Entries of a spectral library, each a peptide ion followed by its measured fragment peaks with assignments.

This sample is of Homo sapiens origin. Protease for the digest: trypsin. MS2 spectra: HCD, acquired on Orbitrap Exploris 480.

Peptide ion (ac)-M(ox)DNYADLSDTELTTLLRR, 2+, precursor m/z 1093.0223
136.08	19 "immonium Y"
175.12	92 "y1"
190.05	50 "b1"
228.48	12
230.08	14 "internal-DN"
355.12	26 "b3-CH4SO"
419.12	23 "b3"
459.07	10
490.19	11
518.19	30 "b4-CH4SO"
551.83	214 "y9++"
579.20	11
582.18	50 "b4"
589.23	11 "b5-CH4SO"
609.35	15 "y10++"
641.41	10 "y5-NH3"
652.86	18 "y11++"
653.22	10 "b5"
679.87	16
680.37	16
686.19	12
687.22	11
700.39	12 "y12-H2O++"
704.25	16
709.40	318 "y12++"
742.46	18 "y6-NH3"
766.92	19 "y13++"
768.25	12 "b6"
802.44	14 "y14++"
855.54	13 "y7-NH3"
872.57	21 "y7"
883.97	16 "y15++"
910.97	27
932.48	24 "y16-NH3++"
940.99	183 "y16++"
975.50	13
998.50	23 "y17++"
1003.51	16
1025.02	12
1025.51	22
1026.49	13
1039.02	39
1052.03	54
1052.52	81
1053.01	41
1053.49	13
1061.03	999 "precursor-CH4SO++"
1062.00	326
1071.02	12
1084.03	39 "precursor-H2O++"
1084.51	55 "precursor-NH3++"
1102.66	48 "y9"
1200.66	20 "y10-NH3"
1287.68	54 "y11-NH3"
1304.71	12 "y11"
1400.77	17 "y12-NH3"
1515.80	28 "y13-NH3"
1586.84	23 "y14-NH3"
1587.82	16
1946.92	15 "b17-CH4SO"
Confidence in the match: 0.99

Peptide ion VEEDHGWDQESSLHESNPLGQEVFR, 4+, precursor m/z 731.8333
120.08	113 "immonium F"
129.10	150
136.08	134
147.11	51
155.08	34
157.13	35
175.12	143 "y1"
186.09	45 "internal-GQ"
201.12	87 "a2"
204.13	34
228.47	44
229.12	85 "b2"
235.08	40
315.13	37 "internal-GQE"
322.19	57 "y2"
421.26	83 "y3"
436.73	182
447.26	76
468.18	43 "internal-HESN"
501.27	38
529.26	59
534.24	229
550.30	138 "y4"
576.78	36
582.25	35 "a5"
590.78	75
603.35	65
610.25	38 "b5"
655.30	99
678.36	118 "y5"
714.38	67
718.36	112
722.89	35
723.38	64
735.38	999 "y6"
775.40	119
779.94	36
825.34	79 "b14++"
844.47	45
847.12	51
847.46	40
848.46	61 "y7"
853.34	40 "b7"
872.45	267
889.49	43
889.87	99 "b15++"
901.51	48
924.38	58 "b16-H2O++"
933.38	96 "b16++"
945.52	57 "y8"
967.90	65
968.38	115 "b8"
976.40	99
981.40	216 "b17-H2O++"
987.47	72
988.50	41
990.40	614 "b17++"
1021.48	38
1052.49	38
1067.46	58
1096.43	35 "b9"
1100.55	35
1134.56	51
1512.63	39 "b13"
Confidence in the match: 0.99